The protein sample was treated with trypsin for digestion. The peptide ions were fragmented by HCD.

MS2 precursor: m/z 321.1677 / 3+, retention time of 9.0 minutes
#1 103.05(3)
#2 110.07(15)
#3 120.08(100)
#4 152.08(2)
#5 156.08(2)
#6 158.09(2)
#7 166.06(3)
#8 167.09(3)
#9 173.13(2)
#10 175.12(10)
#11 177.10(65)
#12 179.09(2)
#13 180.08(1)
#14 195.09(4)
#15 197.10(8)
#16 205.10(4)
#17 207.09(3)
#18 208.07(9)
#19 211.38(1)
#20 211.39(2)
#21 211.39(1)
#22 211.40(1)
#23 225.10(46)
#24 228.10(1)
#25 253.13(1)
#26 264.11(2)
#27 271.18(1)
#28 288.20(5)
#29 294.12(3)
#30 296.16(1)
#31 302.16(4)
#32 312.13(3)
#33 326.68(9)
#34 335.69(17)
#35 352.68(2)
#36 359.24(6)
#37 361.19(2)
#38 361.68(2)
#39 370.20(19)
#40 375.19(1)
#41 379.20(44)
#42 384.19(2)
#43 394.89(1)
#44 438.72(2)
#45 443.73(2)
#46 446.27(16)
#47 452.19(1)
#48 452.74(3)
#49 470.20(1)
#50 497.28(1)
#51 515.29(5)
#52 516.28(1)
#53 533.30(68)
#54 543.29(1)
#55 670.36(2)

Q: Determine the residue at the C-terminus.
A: The residue is arginine (R).

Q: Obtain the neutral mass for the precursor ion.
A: Computed: 960.481 Da. Method: (m/z − 1.00728) × 3.

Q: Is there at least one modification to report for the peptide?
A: Nope.

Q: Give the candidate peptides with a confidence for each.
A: {"GFSHSSALR": "99%"}

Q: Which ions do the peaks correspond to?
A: H immonium = 110.07, F immonium = 120.08, y(1)-NH3 = 158.09, y(1) = 175.12, a(2) = 177.10, int SH-CO = 197.10, b(2) = 205.10, int SH-H2O = 207.09, int SH = 225.10, y(2)-NH3 = 271.18, y(2) = 288.20, int SHS-H2O = 294.12, y(8)(3+) = 302.16, int SHS = 312.13, y(6)-H2O(2+) = 326.68, y(6)(2+) = 335.69, y(3) = 359.24, y(7)-H2O(2+) = 370.20, y(7)(2+) = 379.20, y(8)-H2O(2+) = 443.73, y(4) = 446.27, y(8)(2+) = 452.74, y(5)-H2O = 515.29, y(5)-NH3 = 516.28, y(5) = 533.30, y(6) = 670.36